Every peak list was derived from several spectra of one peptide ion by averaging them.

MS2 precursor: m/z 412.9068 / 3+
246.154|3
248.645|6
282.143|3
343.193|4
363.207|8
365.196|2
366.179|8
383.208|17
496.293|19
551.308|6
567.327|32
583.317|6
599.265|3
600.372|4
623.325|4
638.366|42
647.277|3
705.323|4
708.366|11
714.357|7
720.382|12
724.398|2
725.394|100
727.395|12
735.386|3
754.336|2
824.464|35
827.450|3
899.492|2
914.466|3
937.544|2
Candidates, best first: {"EVALVSAALHAR": "firm, 99%"}
Calculated mass: 1235.6986 Da; Explained intensity: 79%; Cleavages seen: 8 of 11; Protein: Bifunctional aspartokinase/homoserine dehydrogenase 1, chloroplastic (AKHSDH1, P49079); Position in protein: 462-473; Protein's organism: Zea mays
Peak annotations: y2 at 246.154, y4^2 at 248.645, b3-18 at 282.143, internal SAAL at 343.193, y7^2 at 363.207, y3-18 at 365.196, y3-17 at 366.179, y3 at 383.208, y4 at 496.293, y5 at 567.327, y6 at 638.366, y7-17 at 708.366, y7 at 725.394, y8 at 824.464, y9 at 937.544

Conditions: Biological source: Zea mays. Note that fragmentation was by CID.